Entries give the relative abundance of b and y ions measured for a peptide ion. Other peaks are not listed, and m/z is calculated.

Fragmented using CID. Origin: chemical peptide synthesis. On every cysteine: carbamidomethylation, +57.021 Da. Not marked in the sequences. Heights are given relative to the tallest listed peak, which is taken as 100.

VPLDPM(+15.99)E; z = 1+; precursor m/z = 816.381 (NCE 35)
	(295.096 6) <y2>
	(310.213 1) <b3>
	(392.149 100) <y3>
	(425.239 33) <b4>
	(507.176 15) <y4>
	(522.292 2) <b5>
	(620.260 2) <y5>
	(669.328 11) <b6>
	(717.312 23) <y6>

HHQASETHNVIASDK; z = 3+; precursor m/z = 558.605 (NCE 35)
	(202.095 4) <b3^2>
	(262.140 4) <y2>
	(275.125 57) <b2>
	(345.651 2) <b6^2>
	(349.172 13) <y3>
	(396.175 9) <b7^2>
	(403.184 7) <b3>
	(420.209 30) <y4>
	(442.235 28) <y8^2>
	(464.705 37) <b8^2>
	(474.221 9) <b4>
	(492.759 78) <y9^2>
	(521.726 48) <b9^2>
	(533.293 48) <y5>
	(571.260 30) <b10^2>
	(600.796 13) <y11^2>
	(627.802 39) <b11^2>
	(632.361 37) <y6>
	(636.315 39) <y12^2>
	(663.321 24) <b12^2>
	(690.295 39) <b6>
	(700.344 74) <y13^2>
	(706.837 9) <b13^2>
	(746.404 76) <y7>
	(764.350 57) <b14^2>
	(768.874 100) <y14^2>
	(791.343 17) <b7>
	(883.463 13) <y8>
	(984.511 7) <y9>
	(1200.585 2) <y11>
	(1271.623 2) <y12>

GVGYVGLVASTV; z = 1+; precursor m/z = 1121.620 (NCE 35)
	(377.182 4) <b4>
	(476.250 4) <b5>
	(533.272 2) <b6>
	(589.356 19) <y6>
	(646.356 37) <b7>
	(745.424 92) <b8>
	(816.461 100) <b9>
	(903.493 56) <b10>
	(908.509 4) <y9>
	(965.530 20) <y10>
	(1004.541 63) <b11>

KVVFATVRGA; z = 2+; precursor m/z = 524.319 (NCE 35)
	(228.171 8) <b2>
	(303.178 3) <y3>
	(327.239 10) <b3>
	(402.246 6) <y4>
	(451.285 15) <b8^2>
	(474.307 9) <b4>
	(479.795 4) <b9^2>
	(503.294 21) <y5>
	(545.345 8) <b5>
	(574.331 35) <y6>
	(646.392 2) <b6>
	(721.399 69) <y7>
	(745.461 2) <b7>
	(820.468 100) <y8>
	(919.536 47) <y9>

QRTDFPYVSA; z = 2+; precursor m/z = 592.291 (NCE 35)
	(177.087 8) <y2>
	(276.155 5) <y3>
	(285.167 2) <b2>
	(373.185 3) <b6^2>
	(439.219 1) <y4>
	(454.717 9) <b7^2>
	(501.242 4) <b4>
	(504.251 100) <b8^2>
	(528.261 2) <y9^2>
	(536.271 29) <y5>
	(547.767 71) <b9^2>
	(648.310 27) <b5>
	(683.340 4) <y6>
	(745.363 1) <b6>
	(899.415 2) <y8>
	(908.426 19) <b7>
	(1007.495 45) <b8>

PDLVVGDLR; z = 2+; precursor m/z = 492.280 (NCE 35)
	(175.119 3) <y1>
	(213.087 29) <b2>
	(280.164 2) <y5^2>
	(288.203 82) <y2>
	(326.171 42) <b3>
	(386.240 1) <y7^2>
	(403.230 7) <y3>
	(425.239 45) <b4>
	(443.753 2) <y8^2>
	(460.251 64) <y4>
	(524.308 29) <b5>
	(559.320 100) <y5>
	(581.329 3) <b6>
	(658.388 43) <y6>
	(696.356 53) <b7>
	(771.472 32) <y7>
	(886.499 11) <y8>

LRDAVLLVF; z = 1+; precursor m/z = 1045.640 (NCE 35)
	(385.219 19) <b3>
	(456.257 4) <b4>
	(555.325 10) <b5>
	(668.409 22) <b6>
	(781.493 63) <b7>
	(880.561 100) <b8>
	(932.556 4) <y8>

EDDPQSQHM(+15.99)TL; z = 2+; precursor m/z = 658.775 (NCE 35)
	(233.150 3) <y2>
	(245.077 2) <b2>
	(360.104 7) <b3>
	(380.185 5) <y3>
	(457.157 3) <b4>
	(479.227 100) <y8^2>
	(517.244 40) <y4>
	(536.740 40) <y9^2>
	(542.704 5) <b9^2>
	(585.215 45) <b5>
	(593.227 55) <b10^2>
	(594.253 17) <y10^2>
	(645.302 14) <y5>
	(672.247 3) <b6>
	(732.334 71) <y6>
	(800.306 12) <b7>
	(860.393 3) <y7>
	(937.365 3) <b8>
	(957.446 22) <y8>
	(1072.473 7) <y9>
	(1084.400 5) <b9>

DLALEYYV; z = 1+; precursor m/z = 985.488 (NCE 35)
	(413.239 2) <b4>
	(542.282 15) <b5>
	(573.255 3) <y4>
	(686.340 4) <y5>
	(705.345 50) <b6>
	(757.377 2) <y6>
	(868.409 100) <b7>

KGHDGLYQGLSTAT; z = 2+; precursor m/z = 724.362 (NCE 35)
	(323.183 1) <b3>
	(379.182 2) <y4>
	(438.210 3) <b4>
	(478.733 1) <b9^2>
	(535.275 15) <b10^2>
	(549.288 2) <y6>
	(578.791 5) <b11^2>
	(608.315 10) <b6>
	(629.315 19) <b12^2>
	(660.315 2) <y13^2>
	(664.833 100) <b13^2>
	(677.346 4) <y7>
	(771.378 9) <b7>
	(840.410 4) <y8>
	(899.437 12) <b8>
	(956.458 3) <b9>
	(1010.515 1) <y10>
	(1069.542 21) <b10>
	(1156.575 7) <b11>
	(1257.622 2) <b12>
	(1262.601 1) <y12>
	(1319.623 1) <y13>

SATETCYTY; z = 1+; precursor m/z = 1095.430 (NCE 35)
	(446.192 2) <y3>
	(490.214 7) <b5>
	(606.223 25) <y4>
	(650.245 20) <b6>
	(707.271 25) <y5>
	(813.308 61) <b7>
	(836.313 7) <y6>
	(914.356 100) <b8>
	(937.361 30) <y7>

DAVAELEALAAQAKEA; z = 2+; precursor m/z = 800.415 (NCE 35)
	(357.177 1) <b4>
	(418.230 4) <y4>
	(486.219 2) <b5>
	(599.304 8) <b6>
	(617.325 5) <y6>
	(688.362 6) <y7>
	(691.370 2) <b14^2>
	(728.346 5) <b7>
	(742.901 4) <y15^2>
	(755.891 100) <b15^2>
	(872.484 2) <y9>
	(912.467 19) <b9>
	(983.504 19) <b10>
	(1001.526 1) <y10>
	(1054.542 3) <b11>
	(1182.600 18) <b12>
	(1314.690 1) <y13>

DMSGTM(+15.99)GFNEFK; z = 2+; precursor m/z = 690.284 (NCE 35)
	(247.075 11) <b2>
	(294.181 14) <y2>
	(334.107 5) <b3>
	(371.182 2) <y6^2>
	(423.224 9) <y3>
	(444.700 7) <y7^2>
	(492.176 7) <b5>
	(495.223 5) <y8^2>
	(523.734 9) <y9^2>
	(537.267 25) <y4>
	(567.250 100) <y10^2>
	(632.770 14) <y11^2>
	(639.211 18) <b6>
	(684.335 7) <y5>
	(741.357 32) <y6>
	(843.301 9) <b8>
	(888.392 32) <y7>
	(957.344 7) <b9>
	(989.440 16) <y8>
	(1046.461 34) <y9>
	(1086.387 16) <b10>
	(1133.493 30) <y10>
	(1233.455 14) <b11>